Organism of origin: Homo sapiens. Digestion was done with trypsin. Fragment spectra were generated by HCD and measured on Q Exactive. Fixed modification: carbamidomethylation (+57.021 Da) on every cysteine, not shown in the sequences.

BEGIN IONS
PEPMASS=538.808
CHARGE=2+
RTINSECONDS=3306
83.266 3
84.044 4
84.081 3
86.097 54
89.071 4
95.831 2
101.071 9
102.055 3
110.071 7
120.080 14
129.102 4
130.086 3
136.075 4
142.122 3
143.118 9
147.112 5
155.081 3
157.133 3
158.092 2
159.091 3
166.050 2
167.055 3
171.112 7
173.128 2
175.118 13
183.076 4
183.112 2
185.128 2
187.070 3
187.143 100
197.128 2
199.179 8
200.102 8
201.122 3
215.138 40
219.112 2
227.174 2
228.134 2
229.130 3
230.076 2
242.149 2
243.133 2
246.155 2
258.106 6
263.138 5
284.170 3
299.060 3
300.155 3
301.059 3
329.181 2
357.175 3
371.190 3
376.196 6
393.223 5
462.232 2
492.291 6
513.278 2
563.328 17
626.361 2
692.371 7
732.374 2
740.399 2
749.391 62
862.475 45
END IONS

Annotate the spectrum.
y1 175.118, y2 246.155, y3 393.223, y4 492.291, y5 563.328, y6 692.371, y7 749.391, y8 862.475, b2 215.138, y1-NH3 158.092, y2-NH3 229.130, y3-NH3 376.196, b2-H2O 197.128, a2 187.143, IG-CO internal 143.118, IG internal 171.112, GE internal 187.070, LI-CO internal 199.179, FA internal 219.112, LI internal 227.174, GEA internal 258.106, IGE internal 300.155, GEAV internal 357.175, IGEA internal 371.190, Imm-E-H2O 84.044, Imm-L/I 86.097, Imm-E 102.055, Imm-F 120.080

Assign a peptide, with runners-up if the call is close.
TLIGEAVFAR [very strong, 99%]

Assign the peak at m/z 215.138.
That peak, m/z 215.138, is b2: the first 2 residues (TL), charge 1+.

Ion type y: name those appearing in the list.
y1, y2, y3, y4, y5, y6, y7 and y8.

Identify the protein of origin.
6-phosphogluconate dehydrogenase, decarboxylating (PGD, P52209), residues 279 to 288.